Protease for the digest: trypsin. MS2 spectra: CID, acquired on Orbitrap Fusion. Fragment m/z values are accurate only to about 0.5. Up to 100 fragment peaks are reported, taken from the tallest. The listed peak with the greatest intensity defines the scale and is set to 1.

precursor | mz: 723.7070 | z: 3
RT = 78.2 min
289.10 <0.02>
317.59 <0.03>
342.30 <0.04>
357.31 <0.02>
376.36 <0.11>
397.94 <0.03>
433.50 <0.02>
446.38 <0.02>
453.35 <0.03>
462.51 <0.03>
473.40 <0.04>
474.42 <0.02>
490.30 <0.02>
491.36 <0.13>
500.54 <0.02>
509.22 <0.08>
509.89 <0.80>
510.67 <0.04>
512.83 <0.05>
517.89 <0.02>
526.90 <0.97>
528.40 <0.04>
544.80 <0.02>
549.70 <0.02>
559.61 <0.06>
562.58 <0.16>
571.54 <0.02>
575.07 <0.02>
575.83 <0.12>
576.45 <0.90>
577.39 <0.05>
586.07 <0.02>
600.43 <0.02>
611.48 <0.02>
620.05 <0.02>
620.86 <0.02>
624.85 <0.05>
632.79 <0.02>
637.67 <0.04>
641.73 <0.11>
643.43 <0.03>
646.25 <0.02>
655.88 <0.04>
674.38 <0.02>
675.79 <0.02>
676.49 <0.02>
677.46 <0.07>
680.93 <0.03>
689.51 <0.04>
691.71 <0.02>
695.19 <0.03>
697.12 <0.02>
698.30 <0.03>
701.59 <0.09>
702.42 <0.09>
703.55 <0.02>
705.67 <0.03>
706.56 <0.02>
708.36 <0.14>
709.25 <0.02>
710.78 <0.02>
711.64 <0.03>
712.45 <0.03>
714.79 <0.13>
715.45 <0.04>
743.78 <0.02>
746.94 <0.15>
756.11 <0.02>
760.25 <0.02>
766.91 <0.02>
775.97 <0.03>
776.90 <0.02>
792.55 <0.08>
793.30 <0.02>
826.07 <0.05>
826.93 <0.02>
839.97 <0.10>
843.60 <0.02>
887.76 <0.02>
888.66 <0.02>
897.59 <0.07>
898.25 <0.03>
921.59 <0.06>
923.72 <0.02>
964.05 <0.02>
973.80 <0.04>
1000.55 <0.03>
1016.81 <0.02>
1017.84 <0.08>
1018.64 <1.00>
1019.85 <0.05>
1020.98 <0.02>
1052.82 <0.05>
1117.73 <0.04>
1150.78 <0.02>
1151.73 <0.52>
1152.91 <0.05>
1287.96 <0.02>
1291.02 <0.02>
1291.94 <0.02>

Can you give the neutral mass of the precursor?
Mass (neutral) 2168.099 Da, computed as (m/z − 1.00728) × 3.

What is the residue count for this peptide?
14 residues.

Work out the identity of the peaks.
y1 376.36
y2-H2O 473.40
y2-H2O 13C 474.42
y2 491.36
y6^2 509.89
b7^2 526.90
b8^2 576.45
y3 677.46
b10^2 689.51
b4 708.36
b4 13C 709.25
b11^2 746.94
y4 792.55
b12^2 839.97
b13^2 897.59
y5 921.59
y6-H2O 1000.55
y6 1018.64
y7 1117.73
b8 1151.73
b8 13C 1152.91

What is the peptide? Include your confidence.
(tmt)-PHLMSQEVPEDWDK(tmt) - 0.99

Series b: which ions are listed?
b4, b7, b8, b10, b11, b12 and b13.

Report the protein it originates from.
Protein disulfide-isomerase (P4hb, P09103), residues 355 to 368.

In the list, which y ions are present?
y1, y2, y3, y4, y5, y6 and y7.

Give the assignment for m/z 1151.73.
The peak at m/z 1151.73 comes from b8, that is, the first 8 residues (PHLMSQEV), charge 1+.